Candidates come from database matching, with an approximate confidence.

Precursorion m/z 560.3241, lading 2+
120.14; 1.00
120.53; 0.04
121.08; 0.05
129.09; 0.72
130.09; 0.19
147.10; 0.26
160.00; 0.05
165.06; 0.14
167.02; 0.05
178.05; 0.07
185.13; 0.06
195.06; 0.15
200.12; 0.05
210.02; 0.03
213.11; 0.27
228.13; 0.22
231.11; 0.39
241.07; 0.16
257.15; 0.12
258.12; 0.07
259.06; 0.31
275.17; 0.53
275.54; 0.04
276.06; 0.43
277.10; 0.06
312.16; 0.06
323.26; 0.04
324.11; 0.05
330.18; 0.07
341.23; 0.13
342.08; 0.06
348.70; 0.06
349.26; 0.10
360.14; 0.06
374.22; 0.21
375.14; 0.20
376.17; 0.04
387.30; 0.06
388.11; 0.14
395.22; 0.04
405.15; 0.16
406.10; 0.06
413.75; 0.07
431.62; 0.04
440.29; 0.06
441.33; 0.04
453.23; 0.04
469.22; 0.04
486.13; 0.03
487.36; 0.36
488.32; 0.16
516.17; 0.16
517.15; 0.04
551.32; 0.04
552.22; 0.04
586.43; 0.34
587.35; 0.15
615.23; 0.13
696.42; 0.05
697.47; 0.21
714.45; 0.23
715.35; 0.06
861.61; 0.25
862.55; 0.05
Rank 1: EEFQVLVKK
Probability correct: 0.99
Modified residues: none
Chemical formula: C52H86N12O15
Monoisotopic mass: 1118.6336 Da
Cleavages seen: 7 of 8
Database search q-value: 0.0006
Measured neutral mass: 1118.634 Da
Interpreted peaks: 120.14 F immonium | 129.09 y1-H2O | 275.17 y2 | 231.11 a2 | 487.36 y4 | 586.43 y5 | 259.06 b2 | 147.10 y1 | 861.61 y7 | 714.45 y6 | 374.22 y3 | 697.47 y6-NH3 | 516.17 b4-H2O | 488.32 y4 isotope | 241.07 b2-H2O | 587.35 y5 isotope | 388.11 b3-H2O | 615.23 b5-H2O | 257.15 y2-H2O | 715.35 y6 isotope | 406.10 b3 | 862.55 y7 isotope | 696.42 y6-H2O | 551.32 parent-H2O++

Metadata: enzyme=trypsin. Fragmentation | HCD. Expect fragment mass errors of up to 0.5 m/z.